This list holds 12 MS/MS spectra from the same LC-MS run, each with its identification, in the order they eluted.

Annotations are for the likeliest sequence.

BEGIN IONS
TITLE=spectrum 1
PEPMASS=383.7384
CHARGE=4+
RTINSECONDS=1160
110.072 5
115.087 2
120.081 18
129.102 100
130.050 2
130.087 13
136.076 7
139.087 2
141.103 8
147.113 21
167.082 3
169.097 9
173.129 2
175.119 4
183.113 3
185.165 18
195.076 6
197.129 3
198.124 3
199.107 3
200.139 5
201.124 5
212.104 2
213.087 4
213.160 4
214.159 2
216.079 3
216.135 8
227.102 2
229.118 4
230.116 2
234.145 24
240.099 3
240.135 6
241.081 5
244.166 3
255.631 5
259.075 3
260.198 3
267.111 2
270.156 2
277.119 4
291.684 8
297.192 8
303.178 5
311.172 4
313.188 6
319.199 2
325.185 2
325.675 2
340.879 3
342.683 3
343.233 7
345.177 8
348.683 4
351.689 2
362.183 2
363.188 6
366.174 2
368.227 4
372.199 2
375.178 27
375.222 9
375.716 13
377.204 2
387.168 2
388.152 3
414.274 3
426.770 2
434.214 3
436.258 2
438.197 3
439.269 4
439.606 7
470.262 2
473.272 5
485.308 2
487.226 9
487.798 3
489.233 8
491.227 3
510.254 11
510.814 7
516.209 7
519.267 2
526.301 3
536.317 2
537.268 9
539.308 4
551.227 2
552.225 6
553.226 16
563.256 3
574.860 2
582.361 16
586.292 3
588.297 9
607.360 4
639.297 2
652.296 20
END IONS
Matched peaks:
- y1 +K, 147.113
- y3 +PV, 343.233
- y4 +A, 414.274
- y5 +A, 485.308
- y6 +P, 582.361
- y6²⁺, 291.684
- y9²⁺ +AAK, 426.770
- y11²⁺ +PA, 510.814
- y11³⁺, 340.879
- y12²⁺ +K, 574.860
- y14³⁺ +PA, 439.606
- b2 +SK, 216.135
- b3 +P, 313.188
- y1-H2O, 129.102
- y1-NH3, 130.087
- b2-H2O, 198.124
- b2-NH3, 199.107
Top candidate: SKPAKPAAAKPAAPVK
Assignment confidence: high
Backbone bonds with an ion: 10 of 15
From protein: Uncharacterized protein (Esi_0231_0015, D7FSC2)

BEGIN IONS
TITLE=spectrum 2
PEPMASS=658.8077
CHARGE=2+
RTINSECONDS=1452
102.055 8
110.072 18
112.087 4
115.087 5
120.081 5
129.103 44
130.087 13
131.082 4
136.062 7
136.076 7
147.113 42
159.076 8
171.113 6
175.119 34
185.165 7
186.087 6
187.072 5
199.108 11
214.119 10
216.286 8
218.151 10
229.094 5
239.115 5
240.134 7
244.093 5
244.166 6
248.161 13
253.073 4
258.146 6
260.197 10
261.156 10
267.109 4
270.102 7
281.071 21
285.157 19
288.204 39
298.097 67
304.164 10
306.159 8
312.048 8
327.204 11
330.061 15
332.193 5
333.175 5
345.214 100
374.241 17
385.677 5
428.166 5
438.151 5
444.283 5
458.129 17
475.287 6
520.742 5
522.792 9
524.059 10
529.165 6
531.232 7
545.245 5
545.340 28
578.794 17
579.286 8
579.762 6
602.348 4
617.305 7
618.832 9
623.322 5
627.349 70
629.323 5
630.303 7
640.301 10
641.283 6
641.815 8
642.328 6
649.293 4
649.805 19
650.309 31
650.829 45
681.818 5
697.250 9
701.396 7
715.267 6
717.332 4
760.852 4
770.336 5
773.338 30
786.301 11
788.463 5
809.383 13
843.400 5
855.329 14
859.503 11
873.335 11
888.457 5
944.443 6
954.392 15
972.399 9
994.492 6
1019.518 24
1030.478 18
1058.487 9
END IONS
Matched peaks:
- y1 +K, 147.113
- y2 +T, 248.161
- y3 +P, 345.214
- y4 +V, 444.283
- y6 +AS, 602.348
- y10, 1019.518
- y11²⁺ +H, 578.794
- b2 +C[Carbamidomethyl]H, 298.097
- b3 +C[Carbamidomethyl], 458.129
- b4 +A, 529.165
- b6 +SV, 715.267
- b7 +A, 786.301
- b8 +S, 873.335
- b9 +V, 972.399
- y1-H2O, 129.103
- y1-NH3, 130.087
- y3-H2O, 327.204
- b6-H2O, 697.250
- b8-H2O, 855.329
- b8-H2O²⁺, 428.166
- b9-H2O, 954.392
- a2, 270.102
- prec-H2O²⁺, 649.805
- int ASV-H2O, 240.134
- int ASV, 258.146
- H immonium, 110.072
Top candidate: C[Carbamidomethyl]HC[Carbamidomethyl]ASVASVPTK
Assignment confidence: high
Backbone bonds with an ion: 10 of 11
From protein: Inositol 2-dehydrogenase (Esi_0022_0162, D8LIK6)

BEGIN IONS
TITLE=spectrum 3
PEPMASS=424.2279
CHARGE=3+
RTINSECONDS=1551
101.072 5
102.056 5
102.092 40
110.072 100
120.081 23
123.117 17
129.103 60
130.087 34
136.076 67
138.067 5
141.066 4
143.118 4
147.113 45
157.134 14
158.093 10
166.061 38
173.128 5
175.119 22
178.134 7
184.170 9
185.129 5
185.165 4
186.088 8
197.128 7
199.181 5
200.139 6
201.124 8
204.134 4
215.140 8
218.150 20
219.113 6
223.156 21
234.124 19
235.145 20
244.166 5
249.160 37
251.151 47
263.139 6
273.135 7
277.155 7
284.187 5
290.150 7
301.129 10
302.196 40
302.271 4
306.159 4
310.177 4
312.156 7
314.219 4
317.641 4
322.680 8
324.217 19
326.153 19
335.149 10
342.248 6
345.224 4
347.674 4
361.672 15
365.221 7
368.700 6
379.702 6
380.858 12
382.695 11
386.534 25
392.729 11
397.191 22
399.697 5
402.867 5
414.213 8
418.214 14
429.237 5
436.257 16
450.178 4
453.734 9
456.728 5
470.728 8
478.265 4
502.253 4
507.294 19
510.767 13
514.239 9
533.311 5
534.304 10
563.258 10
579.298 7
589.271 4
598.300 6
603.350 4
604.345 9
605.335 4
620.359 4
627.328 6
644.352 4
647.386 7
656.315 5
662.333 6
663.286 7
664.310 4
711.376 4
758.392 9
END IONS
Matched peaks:
- y1 +K, 147.113
- y2 +A, 218.150
- y3 +F, 365.221
- y4 +A, 436.257
- y5 +A, 507.294
- y6 +H, 644.352
- y6²⁺, 322.680
- y7 +N, 758.392
- y7²⁺, 379.702
- y8²⁺ +V, 429.237
- y9²⁺ +Y, 510.767
- y10²⁺ +H, 579.298
- y10³⁺, 386.534
- b2 +IH, 251.151
- b3 +Y, 414.213
- b5 +VN, 627.328
- b6²⁺ +H, 382.695
- b7²⁺ +A, 418.214
- b8²⁺ +A, 453.734
- y1-H2O, 129.103
- y1-NH3, 130.087
- y2-H2O, 200.139
- y2-NH3, 201.124
- y9-NH3²⁺, 502.253
- a2, 223.156
- int AAF, 290.150
- int HYVN, 514.239
- H immonium, 110.072
- F immonium, 120.081
- Y immonium, 136.076
Top candidate: IHYVNHAAFAK
Assignment confidence: high
Backbone bonds with an ion: 10 of 10
From protein: Dolichyl-diphosphooligosaccharide--protein glycosyltransferase subunit 1 (RPN1, D7FKM8)

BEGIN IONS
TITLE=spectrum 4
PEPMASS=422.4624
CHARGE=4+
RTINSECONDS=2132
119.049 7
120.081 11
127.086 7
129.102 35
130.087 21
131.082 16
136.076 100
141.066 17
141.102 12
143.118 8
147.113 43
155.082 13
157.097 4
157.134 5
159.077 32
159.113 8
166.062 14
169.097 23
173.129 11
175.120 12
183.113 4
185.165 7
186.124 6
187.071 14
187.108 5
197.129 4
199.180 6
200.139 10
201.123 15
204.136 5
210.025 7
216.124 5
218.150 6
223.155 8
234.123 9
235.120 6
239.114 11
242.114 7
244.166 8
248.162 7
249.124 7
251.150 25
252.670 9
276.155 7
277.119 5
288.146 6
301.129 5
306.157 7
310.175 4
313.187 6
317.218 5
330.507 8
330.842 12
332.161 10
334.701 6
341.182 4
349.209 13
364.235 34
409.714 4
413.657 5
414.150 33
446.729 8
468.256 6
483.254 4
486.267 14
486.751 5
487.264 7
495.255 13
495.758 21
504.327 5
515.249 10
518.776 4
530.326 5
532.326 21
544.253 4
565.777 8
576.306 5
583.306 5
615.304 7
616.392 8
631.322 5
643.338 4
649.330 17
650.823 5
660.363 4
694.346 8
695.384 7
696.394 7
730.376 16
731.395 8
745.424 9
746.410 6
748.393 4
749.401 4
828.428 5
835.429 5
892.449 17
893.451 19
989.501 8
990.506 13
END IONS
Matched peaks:
- y1 +K, 147.113
- y2 +A, 218.150
- y7³⁺, 249.124
- y8 +F, 892.449
- y8²⁺, 446.729
- y9²⁺ +H, 515.249
- y10²⁺ +T, 565.777
- y11²⁺ +V, 615.304
- y12²⁺ +A, 650.823
- y13²⁺ +S, 694.346
- b2 +GE, 187.071
- y1-H2O, 129.102
- y1-NH3, 130.087
- y2-H2O, 200.139
- y2-NH3, 201.123
- y9-CH4SO²⁺, 483.254
- y11-CH4SO²⁺, 583.306
- a2, 159.077
- F immonium, 120.081
- y8 13C, 893.451
Top candidate: GEISAVTHFM[Oxidation]TAAHAK
Assignment confidence: high
Backbone bonds with an ion: 10 of 15
From protein: Mannitol 1-phosphate dehydrogenase (MPDH1, D7FMJ8)
Apparently also in the isolation window: ILHPAYPGSVYHTTK (4+), giving y2 248.162, y3 349.209, b3 364.235, y4 486.267, b5 532.326, y5 649.330, b6 695.384, y7 835.429, y9 989.501

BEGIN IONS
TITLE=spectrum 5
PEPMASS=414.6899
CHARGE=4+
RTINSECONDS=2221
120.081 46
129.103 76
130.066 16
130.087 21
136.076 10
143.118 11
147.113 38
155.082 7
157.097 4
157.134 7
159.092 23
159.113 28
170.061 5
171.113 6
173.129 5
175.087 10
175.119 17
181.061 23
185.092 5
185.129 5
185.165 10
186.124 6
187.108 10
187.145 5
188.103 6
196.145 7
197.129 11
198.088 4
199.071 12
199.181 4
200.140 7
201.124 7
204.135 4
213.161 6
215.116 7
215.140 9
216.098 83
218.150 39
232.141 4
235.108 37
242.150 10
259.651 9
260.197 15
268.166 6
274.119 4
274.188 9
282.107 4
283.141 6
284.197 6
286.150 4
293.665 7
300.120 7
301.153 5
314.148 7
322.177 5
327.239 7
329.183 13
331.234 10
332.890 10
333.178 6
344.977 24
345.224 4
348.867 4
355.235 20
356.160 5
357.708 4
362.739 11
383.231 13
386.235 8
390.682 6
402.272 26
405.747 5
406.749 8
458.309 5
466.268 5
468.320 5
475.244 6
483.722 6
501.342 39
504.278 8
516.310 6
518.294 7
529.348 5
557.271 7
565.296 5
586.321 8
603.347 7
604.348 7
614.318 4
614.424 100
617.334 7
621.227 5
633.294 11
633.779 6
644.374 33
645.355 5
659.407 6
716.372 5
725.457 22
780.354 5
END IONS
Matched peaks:
- y1 +K, 147.113
- y2 +A, 218.150
- y3 +D, 333.178
- y5 +GK, 518.294
- y5²⁺, 259.651
- y7 +M[Oxidation]D, 780.354
- y7²⁺, 390.682
- y8²⁺ +W, 483.722
- y1-H2O, 129.103
- y1-NH3, 130.087
- y2-H2O, 200.140
- y2-NH3, 201.124
- b5-H2O, 557.271
- a2, 235.108
- int PSD-H2O, 282.107
- int PSD, 300.120
- int DGK, 301.153
- F immonium, 120.081
- W immonium, 159.092
Top candidate: DFKPSDWM[Oxidation]DGKDAK
Assignment confidence: fairly high
Backbone bonds with an ion: 6 of 13
From protein: Nodulation protein E (KAS, D8LRQ2)

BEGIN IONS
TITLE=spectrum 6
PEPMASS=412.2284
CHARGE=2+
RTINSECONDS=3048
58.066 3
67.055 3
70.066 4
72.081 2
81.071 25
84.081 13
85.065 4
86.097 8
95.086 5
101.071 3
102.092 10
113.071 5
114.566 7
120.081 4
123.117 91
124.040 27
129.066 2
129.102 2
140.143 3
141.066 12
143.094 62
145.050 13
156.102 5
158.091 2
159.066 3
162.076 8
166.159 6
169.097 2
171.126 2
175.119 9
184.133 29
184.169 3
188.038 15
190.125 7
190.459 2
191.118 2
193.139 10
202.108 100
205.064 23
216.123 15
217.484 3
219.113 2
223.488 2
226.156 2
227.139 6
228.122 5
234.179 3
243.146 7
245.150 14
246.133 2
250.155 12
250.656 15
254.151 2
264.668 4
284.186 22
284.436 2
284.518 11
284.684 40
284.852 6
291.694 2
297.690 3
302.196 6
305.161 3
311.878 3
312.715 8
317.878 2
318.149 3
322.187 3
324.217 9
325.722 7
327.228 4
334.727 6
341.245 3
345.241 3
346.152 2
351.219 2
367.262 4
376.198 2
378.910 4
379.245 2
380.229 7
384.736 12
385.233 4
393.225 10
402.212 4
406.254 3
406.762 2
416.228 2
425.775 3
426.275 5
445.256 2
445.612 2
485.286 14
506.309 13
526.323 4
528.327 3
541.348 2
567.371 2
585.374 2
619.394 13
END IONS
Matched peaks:
- y1 +R, 175.119
- y2 +F, 322.187
- y3 +A, 393.225
- y4 +L, 506.309
- y5 +L, 619.394
- b2 +GM[Oxidation], 205.064
- b3 +L, 318.149
- y1-NH3, 158.091
- y2-NH3, 305.161
- y3-NH3, 376.198
- b2-CH4SO, 141.066
- b3-CH4SO, 254.151
- prec-CH4SO²⁺, 380.229
- L/I immonium, 86.097
- F immonium, 120.081
Top candidate: GM[Oxidation]LLAFR
Assignment confidence: fairly high
Backbone bonds with an ion: 5 of 6
From protein: Ferredoxin--nitrite reductase, chloroplastic (Esi_0003_0129, D7FVZ4)

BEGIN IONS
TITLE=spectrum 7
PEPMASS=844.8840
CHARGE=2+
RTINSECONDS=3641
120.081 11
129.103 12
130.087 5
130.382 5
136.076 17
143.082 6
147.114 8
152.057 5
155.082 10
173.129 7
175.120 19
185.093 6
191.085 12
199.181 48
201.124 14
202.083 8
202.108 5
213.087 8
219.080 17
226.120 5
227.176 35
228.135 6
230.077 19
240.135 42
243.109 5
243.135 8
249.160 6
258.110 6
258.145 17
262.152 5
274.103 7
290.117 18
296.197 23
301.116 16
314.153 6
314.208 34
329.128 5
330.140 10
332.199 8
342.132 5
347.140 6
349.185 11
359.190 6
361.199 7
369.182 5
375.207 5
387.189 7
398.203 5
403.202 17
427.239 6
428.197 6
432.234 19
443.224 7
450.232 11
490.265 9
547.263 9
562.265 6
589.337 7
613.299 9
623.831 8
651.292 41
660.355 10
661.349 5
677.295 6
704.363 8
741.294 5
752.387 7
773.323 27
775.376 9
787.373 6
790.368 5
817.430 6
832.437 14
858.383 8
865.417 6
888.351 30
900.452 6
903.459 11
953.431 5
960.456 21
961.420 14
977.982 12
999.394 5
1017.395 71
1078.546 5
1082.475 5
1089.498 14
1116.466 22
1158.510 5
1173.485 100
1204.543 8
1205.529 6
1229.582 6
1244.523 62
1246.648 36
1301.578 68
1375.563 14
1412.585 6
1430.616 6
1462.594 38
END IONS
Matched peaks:
- y1 +R, 175.120
- y2 +S, 262.152
- y3 +S, 349.185
- y4 +T, 450.232
- y5 +Y, 613.299
- y6 +C[Carbamidomethyl], 773.323
- y7 +D, 888.351
- y8 +E, 1017.395
- y9 +V, 1116.466
- y10 +G, 1173.485
- y11 +A, 1244.523
- y12 +M, 1375.563
- y13 +S, 1462.594
- b2 +LL, 227.176
- b3 +S, 314.208
- y8-H2O, 999.394
- b3-H2O, 296.197
- b4-H2O, 427.239
- a2, 199.181
- int SM-CO, 191.085
- int SM, 219.080
- int AGV, 228.135
- int SMA, 290.117
- int SMAG, 347.140
- int LSMA, 403.202
- Y immonium, 136.076
Top candidate: LLSMAGVEDC[Carbamidomethyl]YTSSR
Assignment confidence: high
Backbone bonds with an ion: 13 of 14
From protein: Small ribosomal subunit protein uS5 (Esi_0345_0012, D7FYI4)
Apparently also in the isolation window: LSGGQPANFLDVGGGATK (2+), giving y1 147.114, b2 201.124, b3 258.145, b5 443.224, y6 490.265, y8 704.363, y13 1246.648

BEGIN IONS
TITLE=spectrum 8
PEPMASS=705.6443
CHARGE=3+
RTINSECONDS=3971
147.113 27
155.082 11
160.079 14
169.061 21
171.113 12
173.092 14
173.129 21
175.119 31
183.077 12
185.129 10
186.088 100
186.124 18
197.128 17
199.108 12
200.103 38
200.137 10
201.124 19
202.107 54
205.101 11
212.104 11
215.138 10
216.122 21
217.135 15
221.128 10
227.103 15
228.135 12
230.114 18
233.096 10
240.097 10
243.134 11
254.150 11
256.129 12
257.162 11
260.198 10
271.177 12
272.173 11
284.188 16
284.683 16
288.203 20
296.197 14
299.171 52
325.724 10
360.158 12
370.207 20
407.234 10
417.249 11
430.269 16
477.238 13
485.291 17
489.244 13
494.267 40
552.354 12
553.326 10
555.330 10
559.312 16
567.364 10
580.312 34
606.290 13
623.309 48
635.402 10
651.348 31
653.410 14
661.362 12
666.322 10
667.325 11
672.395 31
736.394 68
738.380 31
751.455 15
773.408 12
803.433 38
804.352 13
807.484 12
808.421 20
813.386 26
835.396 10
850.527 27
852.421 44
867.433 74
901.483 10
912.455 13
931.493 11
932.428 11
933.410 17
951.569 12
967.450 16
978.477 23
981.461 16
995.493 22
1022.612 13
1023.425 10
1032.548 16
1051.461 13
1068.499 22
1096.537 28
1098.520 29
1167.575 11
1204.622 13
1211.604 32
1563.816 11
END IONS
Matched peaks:
- y1 +R, 175.119
- y2 +L, 288.203
- y3 +E, 417.249
- y4 +Y, 580.312
- y5 +A, 651.348
- y6 +S, 738.380
- y7 +N, 852.421
- y8 +E, 981.461
- y9 +S, 1068.499
- b2 +MT, 233.096
- y2-NH3, 271.177
- y7-NH3, 835.396
- y16-NH3²⁺, 933.410
- a2, 205.101
Top candidate: MTFNSM[Oxidation]ATFSENSAYELR
Assignment confidence: fairly high
Backbone bonds with an ion: 10 of 17
From protein: Asn/thr-rich large protein family protein (Esi_0024_0055, D8LJ44)

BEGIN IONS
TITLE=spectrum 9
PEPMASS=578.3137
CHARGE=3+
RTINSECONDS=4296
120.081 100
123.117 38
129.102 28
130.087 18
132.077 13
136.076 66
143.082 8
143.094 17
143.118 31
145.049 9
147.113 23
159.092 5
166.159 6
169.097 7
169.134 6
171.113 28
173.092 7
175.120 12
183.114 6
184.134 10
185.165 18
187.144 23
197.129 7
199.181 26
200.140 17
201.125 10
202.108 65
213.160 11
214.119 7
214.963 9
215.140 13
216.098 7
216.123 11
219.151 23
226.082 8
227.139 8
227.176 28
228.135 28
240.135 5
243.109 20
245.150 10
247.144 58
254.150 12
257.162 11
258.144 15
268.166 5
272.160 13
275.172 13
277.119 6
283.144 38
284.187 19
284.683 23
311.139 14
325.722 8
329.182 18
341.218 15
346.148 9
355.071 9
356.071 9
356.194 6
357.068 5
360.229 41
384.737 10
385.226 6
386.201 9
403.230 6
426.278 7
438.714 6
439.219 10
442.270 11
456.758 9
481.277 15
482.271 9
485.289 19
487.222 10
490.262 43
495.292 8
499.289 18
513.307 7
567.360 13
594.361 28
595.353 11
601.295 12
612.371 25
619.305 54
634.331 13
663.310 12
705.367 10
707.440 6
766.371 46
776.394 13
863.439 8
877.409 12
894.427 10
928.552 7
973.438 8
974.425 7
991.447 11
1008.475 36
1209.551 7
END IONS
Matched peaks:
- y1 +K, 147.113
- y2 +Q, 275.172
- y3 +Q, 403.230
- y4 +S, 490.262
- y5 +E, 619.305
- y6 +F, 766.371
- y7 +Q, 894.427
- y8 +N, 1008.475
- b2 +VA, 171.113
- b3 +T, 272.160
- b5 +IN, 499.289
- b6 +L, 612.371
- y1-H2O, 129.102
- y1-NH3, 130.087
- y2-H2O, 257.162
- y2-NH3, 258.144
- y3-NH3, 386.201
- y5-H2O, 601.295
- y7-NH3, 877.409
- y7-H2O²⁺, 438.714
- y8-NH3, 991.447
- b3-H2O, 254.150
- b5-H2O, 481.277
- b6-H2O, 594.361
- b7-H2O, 707.440
- a2, 143.118
- int TIN, 329.182
- int INL, 341.218
- int INQ, 356.194
- F immonium, 120.081
Top candidate: VATINLINQFESQQK
Assignment confidence: high
Backbone bonds with an ion: 12 of 14
From protein: Large ribosomal subunit protein bL9c (rpl9, D1J712)
Apparently also in the isolation window: YFVLDNGFLSHYEK (3+), giving b2 311.139, y3 439.219, y5 663.310, y6 776.394, y10 1209.551

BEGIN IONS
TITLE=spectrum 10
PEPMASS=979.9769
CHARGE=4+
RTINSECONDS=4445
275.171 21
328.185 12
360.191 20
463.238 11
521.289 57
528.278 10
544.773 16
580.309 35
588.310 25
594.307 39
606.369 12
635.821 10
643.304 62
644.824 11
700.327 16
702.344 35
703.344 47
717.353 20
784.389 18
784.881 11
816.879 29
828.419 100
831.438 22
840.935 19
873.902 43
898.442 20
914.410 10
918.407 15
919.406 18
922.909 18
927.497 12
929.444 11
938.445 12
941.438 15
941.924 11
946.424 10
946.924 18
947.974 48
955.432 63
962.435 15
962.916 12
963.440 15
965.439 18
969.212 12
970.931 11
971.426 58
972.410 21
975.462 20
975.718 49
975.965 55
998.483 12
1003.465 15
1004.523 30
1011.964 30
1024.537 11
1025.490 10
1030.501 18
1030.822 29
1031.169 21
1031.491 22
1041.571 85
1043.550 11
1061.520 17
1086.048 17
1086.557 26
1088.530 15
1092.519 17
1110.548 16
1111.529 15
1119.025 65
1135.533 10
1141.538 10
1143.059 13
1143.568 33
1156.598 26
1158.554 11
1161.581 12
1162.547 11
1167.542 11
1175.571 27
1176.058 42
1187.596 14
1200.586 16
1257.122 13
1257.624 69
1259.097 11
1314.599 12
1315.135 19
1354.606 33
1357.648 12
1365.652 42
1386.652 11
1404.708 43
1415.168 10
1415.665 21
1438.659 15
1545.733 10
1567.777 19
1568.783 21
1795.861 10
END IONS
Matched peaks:
- y3 +AGK, 275.171
- y6 +ANQ, 588.310
- y7 +D, 703.344
- y8 +K, 831.438
- y10 +PI, 1041.571
- y10²⁺, 521.289
- y11 +D, 1156.598
- y12 +T, 1257.624
- y13 +F, 1404.708
- y14 +Y, 1567.777
- y14²⁺, 784.389
- y15²⁺ +L, 840.935
- y16 +D, 1795.861
- y16²⁺, 898.442
- y17²⁺ +V, 947.974
- y18²⁺ +I, 1004.523
- y19²⁺ +Y, 1086.048
- y20²⁺ +N, 1143.059
- y21²⁺ +D, 1200.586
- y23²⁺ +DN, 1315.135
- y24²⁺ +T, 1365.652
- y25²⁺ +V, 1415.168
- y27³⁺ +PY, 1030.501
- b4, 528.278
- b5 +D, 643.304
- b6 +G, 700.327
- b7 +K, 828.419
- b8²⁺ +P, 463.238
- b9 +Y, 1088.530
- b9²⁺, 544.773
- b10 +V, 1187.596
- b10²⁺, 594.307
- b11²⁺ +T, 644.824
- b12²⁺ +D, 702.344
- b14²⁺ +ND, 816.879
- b15²⁺ +N, 873.902
- b16²⁺ +Y, 955.432
- b17²⁺ +I, 1011.964
- b18²⁺ +V, 1061.520
- b19²⁺ +D, 1119.025
- b20²⁺ +L, 1175.571
- b24²⁺, 1438.659
- b28³⁺, 1110.548
- y9-NH3, 927.497
- y10-NH3, 1024.537
- b11-H2O²⁺, 635.821
- b12-NH3, 1386.652
- b16-H2O²⁺, 946.424
- b16-NH3²⁺, 946.924
- b17-NH3²⁺, 1003.465
- prec-H2O⁴⁺, 975.462
- prec-NH3⁴⁺, 975.718
- int IVD, 328.185
- int PYV, 360.191
- prec-NH3⁴⁺ 13C, 975.965
- y19²⁺ 13C, 1086.557
- y20²⁺ 13C, 1143.568
- y25²⁺ 13C, 1415.665
- y14 13C, 1568.783
Top candidate: LREEDGKPYVTDNDNYIVDLYFTDPIKDANQAGK
Assignment confidence: high
Backbone bonds with an ion: 25 of 33
From protein: ribose-5-phosphate isomerase (RPI, D8LDV8)

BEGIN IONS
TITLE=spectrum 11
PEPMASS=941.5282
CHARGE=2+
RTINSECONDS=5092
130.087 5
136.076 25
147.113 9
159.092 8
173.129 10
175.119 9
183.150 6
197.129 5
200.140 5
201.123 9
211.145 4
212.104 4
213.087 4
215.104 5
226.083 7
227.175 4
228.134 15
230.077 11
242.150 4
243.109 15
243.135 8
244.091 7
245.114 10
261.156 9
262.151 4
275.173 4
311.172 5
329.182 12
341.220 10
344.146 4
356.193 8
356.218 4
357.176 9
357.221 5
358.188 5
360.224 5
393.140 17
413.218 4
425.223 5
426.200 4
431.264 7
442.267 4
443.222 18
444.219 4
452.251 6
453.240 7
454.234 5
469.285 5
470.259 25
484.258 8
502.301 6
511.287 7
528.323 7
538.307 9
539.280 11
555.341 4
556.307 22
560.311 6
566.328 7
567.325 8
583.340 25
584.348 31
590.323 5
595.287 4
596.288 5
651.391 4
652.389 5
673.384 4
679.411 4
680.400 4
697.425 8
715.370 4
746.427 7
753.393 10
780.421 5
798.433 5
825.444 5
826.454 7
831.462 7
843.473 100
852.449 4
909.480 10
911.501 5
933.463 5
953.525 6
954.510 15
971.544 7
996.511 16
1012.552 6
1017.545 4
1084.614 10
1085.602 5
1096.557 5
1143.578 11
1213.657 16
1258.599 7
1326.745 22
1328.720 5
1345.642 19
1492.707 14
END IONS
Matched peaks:
- y1 +K, 147.113
- y2 +N, 261.156
- y3 +V, 360.224
- y4 +A, 431.264
- y5 +A, 502.301
- y7 +PF, 746.427
- y8 +P, 843.473
- y10 +LQ, 1084.614
- y11 +E, 1213.657
- y12 +I, 1326.745
- b2 +SI, 201.123
- b3 +Q, 329.182
- b4 +N, 443.222
- b5 +I, 556.307
- b7 +IE, 798.433
- y1-NH3, 130.087
- y8-NH3, 826.454
- y9-NH3, 954.510
- b3-H2O, 311.172
- b4-NH3, 426.200
- b5-NH3, 539.280
- b6-H2O, 651.391
- b7-H2O, 780.421
- a2, 173.129
- int AAV, 242.150
- int NII, 341.220
- int IQN, 356.193
- int IIE, 356.218
- int PPFA, 413.218
- int NIIE, 470.259
- int PPFAA, 484.258
Top candidate: SIQNIIELQPPFAAVNK
Assignment confidence: high
Backbone bonds with an ion: 13 of 16
From protein: Plastid lipid associated protein (Esi_0116_0066, D8LDC7)

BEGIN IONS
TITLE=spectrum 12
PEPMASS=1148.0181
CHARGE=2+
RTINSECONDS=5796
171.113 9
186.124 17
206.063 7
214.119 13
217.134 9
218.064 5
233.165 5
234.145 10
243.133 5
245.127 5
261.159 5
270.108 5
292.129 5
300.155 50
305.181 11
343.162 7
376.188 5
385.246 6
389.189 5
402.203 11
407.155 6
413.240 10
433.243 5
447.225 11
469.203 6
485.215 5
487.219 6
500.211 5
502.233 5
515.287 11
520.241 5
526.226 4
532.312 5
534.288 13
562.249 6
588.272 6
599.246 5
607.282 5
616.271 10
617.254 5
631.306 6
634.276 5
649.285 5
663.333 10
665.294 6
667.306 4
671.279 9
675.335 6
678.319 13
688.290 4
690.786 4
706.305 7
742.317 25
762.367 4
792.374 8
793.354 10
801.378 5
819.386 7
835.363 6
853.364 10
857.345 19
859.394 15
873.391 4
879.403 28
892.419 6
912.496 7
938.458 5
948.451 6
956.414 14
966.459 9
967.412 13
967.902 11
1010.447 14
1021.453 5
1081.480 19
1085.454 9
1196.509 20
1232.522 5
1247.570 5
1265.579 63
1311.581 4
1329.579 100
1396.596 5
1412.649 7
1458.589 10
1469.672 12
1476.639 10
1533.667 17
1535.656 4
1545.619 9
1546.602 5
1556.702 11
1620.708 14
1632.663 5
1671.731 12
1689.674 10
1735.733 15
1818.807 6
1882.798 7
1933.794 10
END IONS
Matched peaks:
- y3 +M[Oxidation]YR, 485.215
- y5 +GE, 671.279
- y6 +A, 742.317
- y7 +D, 857.345
- y8 +V, 956.414
- y9 +E, 1085.454
- y10 +F, 1232.522
- y11 +P, 1329.579
- y11²⁺, 665.294
- y12 +F, 1476.639
- y13 +G, 1533.667
- y14 +S, 1620.708
- y15 +D, 1735.733
- y16 +F, 1882.798
- b2 +IG, 171.113
- b3 +E, 300.155
- b4 +L, 413.240
- b6 +FD, 675.335
- b7 +S, 762.367
- b8 +G, 819.386
- b9 +F, 966.459
- y5-CH4SO, 607.282
- y6-CH4SO, 678.319
- y8-CH4SO, 892.419
- y9-CH4SO, 1021.453
- y11-CH4SO, 1265.579
- y11-H2O, 1311.581
- y12-CH4SO, 1412.649
- y13-CH4SO, 1469.672
- y14-CH4SO, 1556.702
- y15-CH4SO, 1671.731
- y16-CH4SO, 1818.807
- b8-H2O, 801.378
- b9-H2O, 948.451
- a4, 385.246
- a9, 938.458
- int SGF, 292.129
- int VDAG, 343.162
- int LFD, 376.188
- int FDSG, 407.155
- int GELF, 447.225
Top candidate: IGELFDSGFPFEVDAGEM[Oxidation]YR
Assignment confidence: high
Backbone bonds with an ion: 15 of 19
From protein: peptidylprolyl isomerase (Esi_0201_0031, D8LI28)

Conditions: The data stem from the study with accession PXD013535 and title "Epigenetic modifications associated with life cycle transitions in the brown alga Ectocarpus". Organism: Ectocarpus siliculosus. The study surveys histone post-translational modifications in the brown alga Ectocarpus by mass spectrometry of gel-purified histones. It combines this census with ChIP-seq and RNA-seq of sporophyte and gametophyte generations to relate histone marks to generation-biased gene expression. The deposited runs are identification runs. The sample: strain: Ec32; material: histones from isolated nuclei; extract: acid-extracted histones, SDS-PAGE gel band, protease digest. Proteins were digested with trypsin. The measurements used Q Exactive HF-X as the mass spectrometer and HCD for fragmentation.